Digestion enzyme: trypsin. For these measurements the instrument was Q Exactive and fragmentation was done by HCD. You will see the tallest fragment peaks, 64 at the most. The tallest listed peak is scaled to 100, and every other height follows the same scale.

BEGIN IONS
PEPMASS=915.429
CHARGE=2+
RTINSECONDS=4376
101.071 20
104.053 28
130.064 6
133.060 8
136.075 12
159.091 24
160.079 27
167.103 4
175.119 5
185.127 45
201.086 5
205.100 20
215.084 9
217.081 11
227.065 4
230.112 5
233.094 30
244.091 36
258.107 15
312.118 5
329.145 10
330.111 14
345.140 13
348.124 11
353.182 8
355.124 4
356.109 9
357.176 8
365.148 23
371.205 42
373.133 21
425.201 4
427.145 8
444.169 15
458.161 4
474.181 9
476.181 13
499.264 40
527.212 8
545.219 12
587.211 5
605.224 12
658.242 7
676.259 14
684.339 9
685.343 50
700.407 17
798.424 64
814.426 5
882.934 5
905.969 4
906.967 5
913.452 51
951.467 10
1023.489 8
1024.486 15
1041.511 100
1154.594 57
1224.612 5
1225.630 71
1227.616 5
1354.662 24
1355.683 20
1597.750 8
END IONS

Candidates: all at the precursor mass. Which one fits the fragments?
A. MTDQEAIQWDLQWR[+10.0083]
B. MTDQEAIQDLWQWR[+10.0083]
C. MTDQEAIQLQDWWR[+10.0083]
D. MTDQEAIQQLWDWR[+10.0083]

Answer B: MTDQEAIQDLWQWR[+10.0083]. b and y ions matched in the spectrum: 14 for A, 16 for B, 13 for C and 13 for D.

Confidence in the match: 0.99
Peak assignments: 101.071 -> Q immonium, 104.053 -> M immonium, 159.091 -> W immonium, 185.127 -> y1, 201.086 -> internal EA, 205.100 -> a2, 215.084 -> b2-H2O, 217.081 -> internal TD, 230.112 -> internal QE-CO, 233.094 -> b2, 244.091 -> internal DQ, 258.107 -> internal QE, 329.145 -> internal QEA, 330.111 -> b3-H2O, 345.140 -> internal TDQ, 348.124 -> b3, 355.124 -> internal DQE-H2O, 357.176 -> internal IQD, 371.205 -> y2, 373.133 -> internal DQE, 444.169 -> internal DQEA, 474.181 -> internal TDQE, 476.181 -> b4, 499.264 -> y3, 587.211 -> b5-H2O, 605.224 -> b5, 658.242 -> b6-H2O, 676.259 -> b6, 685.343 -> y4, 798.424 -> y5, 913.452 -> y6, 1024.486 -> y7-NH3, 1041.511 -> y7, 1154.594 -> y8, 1225.630 -> y9, 1354.662 -> y10, 1597.750 -> y12